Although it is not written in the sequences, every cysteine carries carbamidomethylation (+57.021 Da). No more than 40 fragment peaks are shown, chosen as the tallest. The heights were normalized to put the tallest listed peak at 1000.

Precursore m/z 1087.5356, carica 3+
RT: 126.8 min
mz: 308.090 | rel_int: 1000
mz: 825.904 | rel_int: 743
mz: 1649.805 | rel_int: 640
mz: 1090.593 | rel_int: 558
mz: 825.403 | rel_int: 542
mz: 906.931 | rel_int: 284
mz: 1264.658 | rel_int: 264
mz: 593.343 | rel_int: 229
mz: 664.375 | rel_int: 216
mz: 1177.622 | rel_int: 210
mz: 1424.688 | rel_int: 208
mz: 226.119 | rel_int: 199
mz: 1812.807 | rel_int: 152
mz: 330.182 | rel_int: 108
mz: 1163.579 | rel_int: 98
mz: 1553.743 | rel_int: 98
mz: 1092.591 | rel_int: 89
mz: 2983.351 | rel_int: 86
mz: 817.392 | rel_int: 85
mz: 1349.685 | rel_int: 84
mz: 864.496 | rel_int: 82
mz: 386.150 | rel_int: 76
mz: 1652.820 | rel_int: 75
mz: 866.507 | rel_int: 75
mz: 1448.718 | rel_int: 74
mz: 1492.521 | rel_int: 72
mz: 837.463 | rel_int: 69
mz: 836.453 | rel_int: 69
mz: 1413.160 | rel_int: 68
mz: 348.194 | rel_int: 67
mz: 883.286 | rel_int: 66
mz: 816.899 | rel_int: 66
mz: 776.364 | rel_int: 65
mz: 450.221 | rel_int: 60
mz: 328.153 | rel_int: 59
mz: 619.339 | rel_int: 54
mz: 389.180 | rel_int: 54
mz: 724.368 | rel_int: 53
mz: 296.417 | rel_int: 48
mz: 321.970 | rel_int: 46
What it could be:
1) ISFLLDFPETWVYPQCSSPESLAGTFLR, probability 90%
Mods: only the fixed ones
Monoisotopic mass: 3259.5900 Da
Precursor error: -1.5 ppm
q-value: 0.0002
Source protein: Leucine-rich transmembrane protein, putative (8037173, B7Q7T6)
Residues the ladder does not order: I1-F3, L4-F7, P8-W11, P14-Q15, P19-E20, S21-L22, G24-R28
Annotated peaks: y15++ isotope = 825.904, y15 = 1649.805, y10 = 1090.593, y15++ = 825.403, y16++ = 906.931, y12 = 1264.658, y5 = 593.343, y6 = 664.375, y11 = 1177.622, y13 = 1424.688, int PQ = 226.119, b3-H2O = 330.182, b11 = 1349.685, y8 = 864.496, int PQC = 386.150, b7 isotope = 837.463, b7 = 836.453, b3 = 348.194, y15-NH3++ = 816.899, int PETWVY = 776.364, int PET = 328.153, int YPQ = 389.180

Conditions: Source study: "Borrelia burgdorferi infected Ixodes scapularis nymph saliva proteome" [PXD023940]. Experimental condition: organism: Ixodes scapularis; material: saliva. Enzyme used for proteolysis: trypsin. The experiment used Q Exactive as its mass spectrometer.